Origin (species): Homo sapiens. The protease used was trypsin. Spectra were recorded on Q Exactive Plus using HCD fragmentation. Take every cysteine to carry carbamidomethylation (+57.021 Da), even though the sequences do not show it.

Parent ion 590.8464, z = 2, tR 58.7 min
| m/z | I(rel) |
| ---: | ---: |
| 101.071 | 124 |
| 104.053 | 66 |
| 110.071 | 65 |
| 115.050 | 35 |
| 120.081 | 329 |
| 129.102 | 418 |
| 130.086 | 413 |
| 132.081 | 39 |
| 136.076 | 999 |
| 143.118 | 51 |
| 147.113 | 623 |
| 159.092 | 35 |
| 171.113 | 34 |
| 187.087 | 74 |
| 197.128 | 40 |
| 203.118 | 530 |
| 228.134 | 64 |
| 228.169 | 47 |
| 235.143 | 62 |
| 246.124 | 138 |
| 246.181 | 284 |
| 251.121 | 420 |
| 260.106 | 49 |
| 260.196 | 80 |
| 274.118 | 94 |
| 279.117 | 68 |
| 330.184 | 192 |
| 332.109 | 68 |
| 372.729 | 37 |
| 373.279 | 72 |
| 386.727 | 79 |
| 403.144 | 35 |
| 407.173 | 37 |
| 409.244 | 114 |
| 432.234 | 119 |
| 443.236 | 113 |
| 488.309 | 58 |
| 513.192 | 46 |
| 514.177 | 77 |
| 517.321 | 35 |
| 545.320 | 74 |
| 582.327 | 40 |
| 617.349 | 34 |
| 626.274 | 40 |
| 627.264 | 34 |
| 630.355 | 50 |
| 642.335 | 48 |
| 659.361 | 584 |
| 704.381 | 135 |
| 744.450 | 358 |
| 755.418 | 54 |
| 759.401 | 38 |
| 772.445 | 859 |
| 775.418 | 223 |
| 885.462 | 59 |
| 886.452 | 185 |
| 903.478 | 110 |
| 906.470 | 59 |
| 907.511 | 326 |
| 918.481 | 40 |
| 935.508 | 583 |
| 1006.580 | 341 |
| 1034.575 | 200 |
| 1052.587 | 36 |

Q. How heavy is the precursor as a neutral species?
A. From (m/z − 1.00728) × 2 we get 1179.678 Da.

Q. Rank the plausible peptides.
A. RFQINIYVK
Chance of being right: 0.99

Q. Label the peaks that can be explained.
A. imm. Q = 101.071; imm. F = 120.081; y1-H2O = 129.102; y1-NH3 = 130.086; imm. Y = 136.076; y1 = 147.113; internal IN = 228.134; y2-H2O = 228.169; y2 = 246.181; b5++ = 330.184; b6++ = 386.727; y3 = 409.244; b3 = 432.234; a4 = 517.321; b4 = 545.320; prec-NH3++ = 582.327; b5-NH3 = 642.335; b5 = 659.361; a6 = 744.450; b6-NH3 = 755.418; b6 = 772.445; a7 = 907.511; b7-NH3 = 918.481; b7 = 935.508; a8 = 1006.580; b8 = 1034.575
Probable co-eluting peptide: FMQASEDLLK/2 at m/z 591.30, with y2 = 260.196; b2 = 279.117; y3 = 373.279; b3 = 407.173; y4 = 488.309; y5 = 617.349; y6 = 704.381; y7 = 775.418; y8 = 903.478